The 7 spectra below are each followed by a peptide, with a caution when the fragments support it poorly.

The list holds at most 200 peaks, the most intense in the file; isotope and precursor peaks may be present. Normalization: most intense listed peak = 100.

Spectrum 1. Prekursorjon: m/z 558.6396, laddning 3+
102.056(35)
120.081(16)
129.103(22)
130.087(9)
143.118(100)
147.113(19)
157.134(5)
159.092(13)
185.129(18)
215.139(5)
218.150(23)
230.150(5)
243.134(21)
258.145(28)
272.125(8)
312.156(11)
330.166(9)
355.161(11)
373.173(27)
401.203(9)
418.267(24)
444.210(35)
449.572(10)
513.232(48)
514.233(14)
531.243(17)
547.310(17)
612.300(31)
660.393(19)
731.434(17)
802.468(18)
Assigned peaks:
m/z 147.11: y1
m/z 218.15: y2
m/z 418.27: y4
m/z 547.31: y5
m/z 660.39: y6
m/z 731.43: y7
m/z 802.47: y8
m/z 258.15: b2
m/z 373.17: b3
m/z 444.21: b4
m/z 531.24: b5
m/z 129.10: y1-H2O
m/z 130.09: y1-NH3
m/z 355.16: b3-H2O
m/z 513.23: b5-H2O
m/z 612.30: b6-H2O
m/z 143.12: a1
m/z 230.15: a2
m/z 157.13: internal AL-CO
m/z 185.13: internal AL
m/z 215.14: internal LE-CO
m/z 243.13: internal LE
m/z 272.13: internal EAA
m/z 312.16: internal LES-H2O
m/z 330.17: internal LES
m/z 401.20: internal ALES
m/z 102.06: immonium E
m/z 514.23: b5-H2O iso1
Likeliest peptide: (cam)-LSDASVLEAALESLAK - 70%
Measured neutral mass: 1672.897 Da

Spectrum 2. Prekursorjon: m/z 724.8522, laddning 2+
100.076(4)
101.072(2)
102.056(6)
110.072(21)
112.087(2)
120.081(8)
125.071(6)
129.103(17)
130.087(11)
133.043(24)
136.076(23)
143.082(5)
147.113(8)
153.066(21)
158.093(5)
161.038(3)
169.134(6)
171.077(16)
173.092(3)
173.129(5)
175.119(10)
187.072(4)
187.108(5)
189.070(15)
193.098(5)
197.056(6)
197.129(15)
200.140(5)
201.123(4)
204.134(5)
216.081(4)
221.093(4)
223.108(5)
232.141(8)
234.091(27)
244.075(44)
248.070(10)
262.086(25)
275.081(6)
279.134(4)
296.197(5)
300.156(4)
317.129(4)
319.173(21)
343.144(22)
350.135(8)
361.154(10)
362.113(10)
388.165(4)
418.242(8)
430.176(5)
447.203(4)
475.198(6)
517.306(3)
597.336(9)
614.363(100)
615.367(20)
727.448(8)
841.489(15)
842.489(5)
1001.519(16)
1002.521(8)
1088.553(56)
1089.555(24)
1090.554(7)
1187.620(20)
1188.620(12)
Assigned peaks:
m/z 175.12: y1
m/z 232.14: y2
m/z 319.17: y3
m/z 418.24: y4
m/z 517.31: y5
m/z 614.36: y6
m/z 727.45: y7
m/z 841.49: y8
m/z 1001.52: y9
m/z 1088.55: y10
m/z 1187.62: y11
m/z 262.09: b2
m/z 361.15: b3
m/z 158.09: y1-NH3
m/z 597.34: y6-NH3
m/z 244.08: b2-H2O
m/z 343.14: b3-H2O
m/z 430.18: b4-H2O
m/z 133.04: a1
m/z 234.09: a2
m/z 169.13: internal PV-CO
m/z 173.13: internal TV-CO
m/z 187.11: internal VS
m/z 197.13: internal PV
m/z 201.12: internal TV
m/z 248.07: internal SC(cam)
m/z 275.08: internal C(cam)N
m/z 296.20: internal PVV
m/z 362.11: internal SC(cam)N
m/z 388.17: internal C(cam)NI
m/z 475.20: internal SC(cam)NI
m/z 112.09: immonium R-NH3
m/z 615.37: y6 iso1
m/z 842.49: y8 iso1
m/z 1002.52: y9 iso1
m/z 1089.56: y10 iso1
m/z 1090.55: y10 iso2
m/z 1188.62: y11 iso1
Likeliest peptide: C(cam)TVSC(cam)NIPVVSGR - 99%
Calculated monoisotopic mass: 1447.6912 Da
Backbone bonds with an ion: 11 of 12
Measured neutral mass: 1447.690 Da
Order taken from the database: C1-T2

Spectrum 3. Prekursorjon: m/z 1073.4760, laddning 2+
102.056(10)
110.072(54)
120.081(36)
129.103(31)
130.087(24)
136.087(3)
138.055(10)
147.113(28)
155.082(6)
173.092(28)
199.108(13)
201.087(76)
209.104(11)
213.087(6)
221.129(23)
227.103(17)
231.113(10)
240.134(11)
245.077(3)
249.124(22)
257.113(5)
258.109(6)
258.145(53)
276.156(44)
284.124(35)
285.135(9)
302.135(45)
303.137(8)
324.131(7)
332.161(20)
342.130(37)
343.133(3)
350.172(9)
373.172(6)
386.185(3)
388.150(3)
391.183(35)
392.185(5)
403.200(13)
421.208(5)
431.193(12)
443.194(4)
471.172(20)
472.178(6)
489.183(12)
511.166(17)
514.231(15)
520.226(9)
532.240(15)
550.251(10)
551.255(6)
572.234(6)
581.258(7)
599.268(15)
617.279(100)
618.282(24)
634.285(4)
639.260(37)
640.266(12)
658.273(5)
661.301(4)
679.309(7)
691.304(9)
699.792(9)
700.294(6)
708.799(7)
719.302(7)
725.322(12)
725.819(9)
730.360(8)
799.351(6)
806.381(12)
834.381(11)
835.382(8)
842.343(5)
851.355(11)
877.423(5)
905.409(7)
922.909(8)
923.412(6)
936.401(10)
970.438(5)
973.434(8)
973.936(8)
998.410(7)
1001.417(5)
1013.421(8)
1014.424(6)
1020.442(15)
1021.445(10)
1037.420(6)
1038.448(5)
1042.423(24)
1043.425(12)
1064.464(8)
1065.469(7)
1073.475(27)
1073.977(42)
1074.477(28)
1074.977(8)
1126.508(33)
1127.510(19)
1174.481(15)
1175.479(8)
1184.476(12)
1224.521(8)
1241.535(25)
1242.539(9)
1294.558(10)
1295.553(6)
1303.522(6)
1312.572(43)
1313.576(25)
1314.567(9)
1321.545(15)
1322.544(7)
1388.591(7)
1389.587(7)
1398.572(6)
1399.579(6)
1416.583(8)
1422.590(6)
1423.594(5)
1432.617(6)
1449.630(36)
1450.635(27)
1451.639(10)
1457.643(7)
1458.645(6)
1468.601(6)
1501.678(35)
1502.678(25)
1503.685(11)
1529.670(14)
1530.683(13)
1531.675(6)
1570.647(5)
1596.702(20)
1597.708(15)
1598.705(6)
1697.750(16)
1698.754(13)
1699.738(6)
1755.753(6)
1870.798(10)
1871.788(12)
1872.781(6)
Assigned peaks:
m/z 147.11: y1
m/z 276.16: y2
m/z 391.18: y3
m/z 520.23: y4
m/z 617.28: y5
m/z 730.36: y6
m/z 1241.54: y10
m/z 1312.57: y11
m/z 1449.63: y12
m/z 725.32: y12(2+)
m/z 1596.70: y13
m/z 1697.75: y14
m/z 922.91: y15(2+)
m/z 973.43: y16(2+)
m/z 201.09: b2
m/z 302.14: b3
m/z 550.25: b5
m/z 834.38: b7
m/z 905.41: b8
m/z 1042.42: b9
m/z 658.27: b11(2+)
m/z 1416.58: b12
m/z 708.80: b12(2+)
m/z 1529.67: b13
m/z 1870.80: b16
m/z 129.10: y1-H2O
m/z 130.09: y1-NH3
m/z 258.15: y2-H2O
m/z 373.17: y3-H2O
m/z 599.27: y5-H2O
m/z 1294.56: y11-H2O
m/z 1432.62: y12-NH3
m/z 284.12: b3-H2O
m/z 431.19: b4-H2O
m/z 532.24: b5-H2O
m/z 679.31: b6-H2O
m/z 1398.57: b12-H2O
m/z 699.79: b12-H2O(2+)
m/z 173.09: a2
m/z 806.38: a7
m/z 877.42: a8
m/z 1014.42: a9
m/z 1388.59: a12
m/z 1501.68: a13
m/z 1064.46: precursor-H2O(2+)
m/z 1073.48: precursor(2+)
m/z 199.11: internal PE-CO
m/z 209.10: internal HA
m/z 221.13: internal TF-CO
m/z 227.10: internal PE
m/z 231.11: internal TF-H2O
m/z 245.08: internal ED
m/z 249.12: internal TF
m/z 285.14: internal FH
m/z 332.16: internal TFT-H2O
m/z 342.13: internal PED
m/z 350.17: internal TFT
m/z 386.19: internal TFH
m/z 471.17: internal PEDE
m/z 102.06: immonium E
m/z 110.07: immonium H
m/z 120.08: immonium F
m/z 303.14: b3 iso1
m/z 343.13: internal PED iso1
m/z 392.19: y3 iso1
m/z 472.18: internal PEDE iso1
m/z 551.26: b5 iso1
m/z 618.28: y5 iso1
m/z 700.29: b12-H2O(2+) iso1
m/z 725.82: y12(2+) iso1
m/z 835.38: b7 iso1
m/z 923.41: y15(2+) iso1
m/z 973.94: y16(2+) iso1
m/z 1043.43: b9 iso1
m/z 1073.98: precursor(2+) iso1
m/z 1074.48: precursor(2+) iso2
m/z 1074.98: precursor(2+) iso3
m/z 1242.54: y10 iso1
m/z 1295.55: y11-H2O iso1
m/z 1313.58: y11 iso1
m/z 1389.59: a12 iso1
m/z 1399.58: b12-H2O iso1
m/z 1450.64: y12 iso1
m/z 1451.64: y12 iso2
m/z 1502.68: a13 iso1
m/z 1503.69: a13 iso2
m/z 1530.68: b13 iso1
m/z 1531.68: b13 iso2
m/z 1597.71: y13 iso1
m/z 1598.71: y13 iso2
m/z 1698.75: y14 iso1
m/z 1871.79: b16 iso1
m/z 1872.78: b16 iso2
Likeliest peptide: AETFTFHADIC(cam)TLPEDEK and a sodium ion in place of a proton (+21.982 Da), position not fixed by the fragments - 90%
Measured neutral mass: 2144.937 Da

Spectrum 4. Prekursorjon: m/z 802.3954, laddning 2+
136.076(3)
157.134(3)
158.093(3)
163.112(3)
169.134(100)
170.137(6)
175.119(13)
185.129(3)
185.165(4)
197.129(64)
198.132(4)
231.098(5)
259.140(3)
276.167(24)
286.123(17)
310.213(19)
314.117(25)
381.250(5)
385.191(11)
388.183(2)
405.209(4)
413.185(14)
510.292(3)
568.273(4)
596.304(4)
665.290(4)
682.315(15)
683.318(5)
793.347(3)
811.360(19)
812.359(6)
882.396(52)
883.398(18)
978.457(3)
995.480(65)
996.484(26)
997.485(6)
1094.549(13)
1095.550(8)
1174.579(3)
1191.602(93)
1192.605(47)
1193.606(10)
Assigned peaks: no ion series assigned
Likeliest peptide: no peptide assigned
Measured neutral mass: 1602.776 Da

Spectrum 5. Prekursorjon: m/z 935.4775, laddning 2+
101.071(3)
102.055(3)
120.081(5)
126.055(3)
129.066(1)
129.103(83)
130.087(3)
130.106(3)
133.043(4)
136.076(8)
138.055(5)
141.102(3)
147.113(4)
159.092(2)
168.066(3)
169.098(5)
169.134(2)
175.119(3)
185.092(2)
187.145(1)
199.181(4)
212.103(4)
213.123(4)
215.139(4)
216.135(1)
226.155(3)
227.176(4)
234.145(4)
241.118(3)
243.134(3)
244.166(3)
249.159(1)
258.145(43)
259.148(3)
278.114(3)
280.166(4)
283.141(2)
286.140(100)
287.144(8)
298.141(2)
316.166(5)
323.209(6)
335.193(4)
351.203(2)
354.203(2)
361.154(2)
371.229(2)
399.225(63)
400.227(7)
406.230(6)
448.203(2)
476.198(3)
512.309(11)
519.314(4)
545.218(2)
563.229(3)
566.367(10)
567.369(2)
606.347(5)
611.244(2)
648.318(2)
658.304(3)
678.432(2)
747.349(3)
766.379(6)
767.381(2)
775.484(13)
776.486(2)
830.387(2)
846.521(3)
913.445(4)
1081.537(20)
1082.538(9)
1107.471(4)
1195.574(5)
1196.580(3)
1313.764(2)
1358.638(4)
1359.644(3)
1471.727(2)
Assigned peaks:
m/z 147.11: y1
m/z 234.15: y2
m/z 335.19: y3
m/z 406.23: y4
m/z 519.31: y5
m/z 606.35: y6
m/z 766.38: y7
m/z 913.45: y8
m/z 1081.54: y10
m/z 1195.57: y11
m/z 1358.64: y12
m/z 1471.73: y13
m/z 286.14: b2
m/z 399.23: b3
m/z 512.31: b4
m/z 130.09: y1-NH3
m/z 216.14: y2-H2O
m/z 129.10: a1
m/z 258.15: a2
m/z 371.23: a3
m/z 141.10: internal PA-CO
m/z 169.10: internal PA
m/z 199.18: internal LL-CO
m/z 212.10: internal NP
m/z 215.14: internal EL-CO
m/z 227.18: internal LL
m/z 243.13: internal EL
m/z 278.11: internal YN
m/z 283.14: internal NPA
m/z 316.17: internal PAF
m/z 361.15: internal C(cam)SL
m/z 476.20: internal PAFC(cam)
m/z 563.23: internal PAFC(cam)S
m/z 102.06: immonium E
m/z 120.08: immonium F
m/z 133.04: immonium C(cam)
m/z 136.08: immonium Y
m/z 130.11: a1 iso1
m/z 259.15: a2 iso1
m/z 287.14: b2 iso1
m/z 400.23: b3 iso1
m/z 767.38: y7 iso1
m/z 1082.54: y10 iso1
m/z 1196.58: y11 iso1
m/z 1359.64: y12 iso1
Likeliest peptide: (cam)-VELLYNPAFC(cam)SLATSK - 70%
Measured neutral mass: 1868.940 Da

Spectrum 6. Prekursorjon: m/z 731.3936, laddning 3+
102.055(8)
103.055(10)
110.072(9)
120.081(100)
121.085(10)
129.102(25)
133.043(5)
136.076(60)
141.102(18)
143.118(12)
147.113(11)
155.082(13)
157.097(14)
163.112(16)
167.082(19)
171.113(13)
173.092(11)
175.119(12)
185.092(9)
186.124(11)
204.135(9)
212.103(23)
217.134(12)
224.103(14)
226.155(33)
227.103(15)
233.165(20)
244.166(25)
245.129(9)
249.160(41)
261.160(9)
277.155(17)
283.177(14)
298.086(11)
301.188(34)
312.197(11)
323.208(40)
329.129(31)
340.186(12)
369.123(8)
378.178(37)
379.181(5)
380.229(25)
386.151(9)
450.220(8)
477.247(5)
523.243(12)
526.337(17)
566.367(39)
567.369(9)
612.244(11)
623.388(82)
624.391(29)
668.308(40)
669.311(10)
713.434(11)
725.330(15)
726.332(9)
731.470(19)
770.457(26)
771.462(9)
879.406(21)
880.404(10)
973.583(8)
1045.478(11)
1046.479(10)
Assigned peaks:
m/z 147.11: y1
m/z 244.17: y2
m/z 526.34: y4
m/z 623.39: y5
m/z 312.20: y5(2+)
m/z 770.46: y6
m/z 329.13: b3
m/z 668.31: b6
m/z 879.41: b9
m/z 129.10: y1-H2O
m/z 226.16: y2-H2O
m/z 1045.48: b11-H2O
m/z 133.04: a1
m/z 212.10: internal PGG
m/z 340.19: internal PEL
m/z 380.23: internal PPK(cam)
m/z 102.06: immonium E
m/z 120.08: immonium F
m/z 121.09: immonium F iso1
m/z 624.39: y5 iso1
m/z 669.31: b6 iso1
m/z 771.46: y6 iso1
m/z 880.40: b9 iso1
m/z 1046.48: b11-H2O iso1
Likeliest peptide: C(cam)PAPELPGGPSVFIFPPK(cam)PK - 25%; or (cam)-C(cam)PAPELPGGPSVFIFPPKPK - 10%
Measured neutral mass: 2191.159 Da

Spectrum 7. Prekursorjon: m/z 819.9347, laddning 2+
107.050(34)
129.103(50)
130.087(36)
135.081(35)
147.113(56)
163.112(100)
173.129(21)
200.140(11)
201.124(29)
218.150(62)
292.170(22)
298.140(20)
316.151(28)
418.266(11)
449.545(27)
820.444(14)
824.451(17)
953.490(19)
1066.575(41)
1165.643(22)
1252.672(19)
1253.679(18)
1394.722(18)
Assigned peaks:
m/z 147.11: y1
m/z 218.15: y2
m/z 418.27: y4
m/z 824.45: y8
m/z 953.49: y9
m/z 1066.58: y10
m/z 1165.64: y11
m/z 1252.67: y12
m/z 201.12: b2
m/z 316.15: b3
m/z 129.10: y1-H2O
m/z 130.09: y1-NH3
m/z 200.14: y2-H2O
m/z 298.14: b3-H2O
m/z 173.13: a2
m/z 1253.68: y12 iso1
Likeliest peptide: LSDASVLEAALESLAK + a sodium ion in place of a proton (+21.982 Da) (site open) - 90%
Measured neutral mass: 1637.855 Da

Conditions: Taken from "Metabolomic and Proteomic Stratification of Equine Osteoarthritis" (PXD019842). Source species: Equus caballus. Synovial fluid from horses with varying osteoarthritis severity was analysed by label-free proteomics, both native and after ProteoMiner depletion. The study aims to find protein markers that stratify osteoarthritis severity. Peptides were generated by digestion with trypsin. The instrument used was Q Exactive.